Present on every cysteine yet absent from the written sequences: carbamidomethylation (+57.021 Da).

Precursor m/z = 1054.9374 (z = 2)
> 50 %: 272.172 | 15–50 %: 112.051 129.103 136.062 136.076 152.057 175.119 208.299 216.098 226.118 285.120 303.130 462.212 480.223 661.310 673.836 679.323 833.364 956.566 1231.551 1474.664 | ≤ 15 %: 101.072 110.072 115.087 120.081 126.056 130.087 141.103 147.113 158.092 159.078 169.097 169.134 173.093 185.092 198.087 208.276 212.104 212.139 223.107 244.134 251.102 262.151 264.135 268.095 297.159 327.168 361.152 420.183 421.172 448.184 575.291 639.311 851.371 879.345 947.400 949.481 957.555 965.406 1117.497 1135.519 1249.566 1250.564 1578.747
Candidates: {"TNSYAGS[Phospho]VNGLNGDGAASMSR": "98%"}
Calculated mass: 2107.8630 Da | Error: -1.3 ppm | Share of listed intensity explained: 50% | Bond coverage: 10 of 20 | Observed mass: 2107.860 Da | Stretches of unproven order: T1-N2, Y4-V8, G10-L11, G13-D14, G15-A17, S18-M19
Interpreted peaks:
immonium Y	136.076
y_1-NH3	158.092
internal AS	159.078
y_1	175.119
b_2-H2O	198.087
b_2	216.098
internal SY-CO	223.107
internal SY	251.102
y_2	262.151
b_3-H2O	285.120
b_3	303.130
internal AASM	361.152
b_4-H2O	448.184
y_4-H2O	462.212
y_4	480.223
y_7-H2O	661.310
y_7	679.323
y_9-H2O	833.364
y_9	851.371
y_19^2	947.400
y_10	965.406
y_12-H2O	1117.497
y_12	1135.519
y_13-H2O	1231.551
y_13	1249.566
y_13 13C	1250.564
y_16-H3PO4	1474.664

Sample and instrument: The material is from Neurospora crassa. Sample details: strain: FGSC 2489; genotype: wild type; medium: Vogel's salts, pre-grown on 2% sucrose; treatment: no carbon; time: 1 hour; extract: IMAC phosphopeptide enrichment. Source instrument: Q Exactive.